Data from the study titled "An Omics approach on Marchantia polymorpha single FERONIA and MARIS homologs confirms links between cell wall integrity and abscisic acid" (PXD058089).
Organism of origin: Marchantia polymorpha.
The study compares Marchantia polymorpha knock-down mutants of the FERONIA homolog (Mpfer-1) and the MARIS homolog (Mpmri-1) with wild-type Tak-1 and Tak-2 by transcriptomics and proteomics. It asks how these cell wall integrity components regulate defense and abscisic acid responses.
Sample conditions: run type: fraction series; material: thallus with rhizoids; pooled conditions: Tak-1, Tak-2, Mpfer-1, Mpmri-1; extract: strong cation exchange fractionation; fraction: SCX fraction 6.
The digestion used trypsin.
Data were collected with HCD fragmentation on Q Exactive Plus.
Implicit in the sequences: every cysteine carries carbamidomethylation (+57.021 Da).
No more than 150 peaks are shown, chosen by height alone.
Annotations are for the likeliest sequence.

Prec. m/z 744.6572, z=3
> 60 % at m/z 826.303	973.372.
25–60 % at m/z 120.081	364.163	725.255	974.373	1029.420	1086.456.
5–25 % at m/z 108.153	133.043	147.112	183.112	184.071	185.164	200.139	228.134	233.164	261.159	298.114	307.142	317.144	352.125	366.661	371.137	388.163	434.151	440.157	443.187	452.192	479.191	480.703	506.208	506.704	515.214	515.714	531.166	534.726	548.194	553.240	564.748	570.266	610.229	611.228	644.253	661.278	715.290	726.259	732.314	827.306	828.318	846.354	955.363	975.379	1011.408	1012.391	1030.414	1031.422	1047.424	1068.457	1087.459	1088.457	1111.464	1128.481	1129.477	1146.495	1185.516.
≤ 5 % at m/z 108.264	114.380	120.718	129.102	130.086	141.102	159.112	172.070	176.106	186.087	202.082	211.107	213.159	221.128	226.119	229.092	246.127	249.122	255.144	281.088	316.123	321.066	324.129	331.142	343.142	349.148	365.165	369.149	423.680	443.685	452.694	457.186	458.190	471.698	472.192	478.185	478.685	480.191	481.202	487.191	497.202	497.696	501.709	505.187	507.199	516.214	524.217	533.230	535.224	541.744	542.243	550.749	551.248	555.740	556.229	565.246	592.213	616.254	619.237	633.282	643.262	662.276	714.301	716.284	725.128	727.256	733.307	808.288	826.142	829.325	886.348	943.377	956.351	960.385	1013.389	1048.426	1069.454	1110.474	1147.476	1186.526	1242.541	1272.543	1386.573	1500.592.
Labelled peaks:
m/z 147.11: y1
m/z 307.14: y2
m/z 364.16: y3
m/z 479.19: y4
m/z 610.23: y5
m/z 725.26: y6
m/z 826.30: y7
m/z 973.37: y8
m/z 487.19: y8^2
m/z 1086.46: y9
m/z 1185.52: y10
m/z 1272.54: y11
m/z 228.13: b2
m/z 388.16: b3
m/z 548.19: b4
m/z 661.28: b5
m/z 732.31: b6
m/z 846.35: b7
m/z 1047.42: b10
m/z 1146.50: b11
m/z 129.10: y1-H2O
m/z 130.09: y1-NH3
m/z 592.21: y5-H2O
m/z 808.29: y7-H2O
m/z 955.36: y8-H2O
m/z 956.35: y8-NH3
m/z 478.19: y8-H2O^2
m/z 534.73: y9-H2O^2
m/z 211.11: b2-NH3
m/z 371.14: b3-NH3
m/z 531.17: b4-NH3
m/z 643.26: b5-H2O
m/z 644.25: b5-NH3
m/z 714.30: b6-H2O
m/z 715.29: b6-NH3
m/z 886.35: b8-NH3
m/z 943.38: b9-NH3
m/z 1029.42: b10-H2O
m/z 1128.48: b11-H2O
m/z 200.14: a2
m/z 633.28: a5
m/z 172.07: int. NG
m/z 184.07: int. GGS-H2O
m/z 185.16: int. VL-CO
m/z 186.09: int. AN
m/z 202.08: int. GGS
m/z 213.16: int. VL
m/z 221.13: int. FT-CO
m/z 229.09: int. NGG
m/z 233.16: int. LF-CO
m/z 249.12: int. FT
m/z 261.16: int. LF
m/z 316.12: int. NGGS
m/z 321.07: int. CC
m/z 434.15: int. CCI
m/z 505.19: int. CCIA
m/z 120.08: F immonium
m/z 133.04: C(cam) immonium
m/z 365.17: y3 isotope
m/z 478.69: y8-H2O^2 isotope
m/z 480.19: y4 isotope
m/z 535.22: y9-H2O^2 isotope
m/z 611.23: y5 isotope
m/z 662.28: b5 isotope
m/z 726.26: y6 isotope
m/z 727.26: y6 2nd isotope
m/z 827.31: y7 isotope
m/z 974.37: y8 isotope
m/z 975.38: y8 2nd isotope
m/z 1030.41: b10-H2O isotope
m/z 1031.42: b10-H2O 2nd isotope
m/z 1048.43: b10 isotope
m/z 1087.46: y9 isotope
m/z 1088.46: y9 2nd isotope
m/z 1129.48: b11-H2O isotope
m/z 1186.53: y10 isotope
Rank 1: QVCCIANGGSVLFTDMDGCK (confident)
Molecular formula: C90H146N26O32S4
Precursor mass error: +0.8 ppm
Bonds covered: 17 of 19
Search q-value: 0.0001
Protein's organism: Marchantia polymorpha